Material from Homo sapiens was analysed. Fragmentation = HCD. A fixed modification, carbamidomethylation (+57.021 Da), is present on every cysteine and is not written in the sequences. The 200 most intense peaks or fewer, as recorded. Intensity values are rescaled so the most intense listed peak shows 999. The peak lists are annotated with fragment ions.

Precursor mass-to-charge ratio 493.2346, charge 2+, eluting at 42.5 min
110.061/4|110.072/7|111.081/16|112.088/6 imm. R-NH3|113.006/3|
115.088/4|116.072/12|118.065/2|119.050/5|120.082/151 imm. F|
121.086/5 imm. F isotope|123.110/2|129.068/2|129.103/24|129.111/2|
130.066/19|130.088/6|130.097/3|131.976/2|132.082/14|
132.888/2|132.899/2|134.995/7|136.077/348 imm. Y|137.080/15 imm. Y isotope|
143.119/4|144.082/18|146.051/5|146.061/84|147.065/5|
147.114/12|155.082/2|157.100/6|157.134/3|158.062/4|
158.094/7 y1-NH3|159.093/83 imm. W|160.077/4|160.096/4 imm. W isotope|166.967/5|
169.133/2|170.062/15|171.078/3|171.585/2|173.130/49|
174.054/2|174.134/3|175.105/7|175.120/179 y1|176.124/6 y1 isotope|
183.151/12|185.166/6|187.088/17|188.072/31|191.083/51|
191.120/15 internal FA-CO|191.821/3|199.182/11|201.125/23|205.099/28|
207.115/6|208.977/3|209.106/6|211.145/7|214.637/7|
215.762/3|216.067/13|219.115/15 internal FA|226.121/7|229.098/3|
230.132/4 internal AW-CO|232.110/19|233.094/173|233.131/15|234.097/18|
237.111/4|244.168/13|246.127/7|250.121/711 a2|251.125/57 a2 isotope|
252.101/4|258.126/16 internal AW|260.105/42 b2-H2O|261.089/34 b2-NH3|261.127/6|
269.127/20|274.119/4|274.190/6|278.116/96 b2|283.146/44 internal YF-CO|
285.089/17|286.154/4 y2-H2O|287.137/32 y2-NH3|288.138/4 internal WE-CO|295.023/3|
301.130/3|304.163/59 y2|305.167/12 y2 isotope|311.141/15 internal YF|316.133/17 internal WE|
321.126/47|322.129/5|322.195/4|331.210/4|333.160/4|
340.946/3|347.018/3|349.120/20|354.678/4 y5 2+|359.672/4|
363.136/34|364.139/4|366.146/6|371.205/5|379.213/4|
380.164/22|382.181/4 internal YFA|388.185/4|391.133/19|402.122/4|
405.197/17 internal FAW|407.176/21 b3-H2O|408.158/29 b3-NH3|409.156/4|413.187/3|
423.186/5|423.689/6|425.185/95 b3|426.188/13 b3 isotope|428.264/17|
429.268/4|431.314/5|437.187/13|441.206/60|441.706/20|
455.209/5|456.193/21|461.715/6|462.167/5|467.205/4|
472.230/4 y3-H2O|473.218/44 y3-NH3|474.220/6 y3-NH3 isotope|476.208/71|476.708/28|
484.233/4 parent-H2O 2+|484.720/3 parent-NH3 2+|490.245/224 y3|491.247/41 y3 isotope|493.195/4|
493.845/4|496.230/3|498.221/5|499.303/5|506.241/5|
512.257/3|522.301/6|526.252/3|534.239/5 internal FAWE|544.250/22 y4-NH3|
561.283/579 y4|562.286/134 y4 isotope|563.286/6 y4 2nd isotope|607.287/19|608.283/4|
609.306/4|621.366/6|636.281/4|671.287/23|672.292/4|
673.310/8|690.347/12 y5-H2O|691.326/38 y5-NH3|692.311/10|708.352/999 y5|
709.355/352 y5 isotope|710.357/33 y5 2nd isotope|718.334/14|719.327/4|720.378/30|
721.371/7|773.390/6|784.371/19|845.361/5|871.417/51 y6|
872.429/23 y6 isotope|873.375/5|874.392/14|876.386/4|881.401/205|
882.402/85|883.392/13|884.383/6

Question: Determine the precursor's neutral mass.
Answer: The neutral mass is 984.455 Da, from (m/z − 1.00728) × 2.

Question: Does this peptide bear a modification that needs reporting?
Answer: No modifications to list.

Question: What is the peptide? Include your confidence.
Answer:
#1 NYFAWER, 0.99

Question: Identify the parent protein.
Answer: Regenerating islet-derived protein 3-alpha (REG3A, Q06141), residues 129 to 135.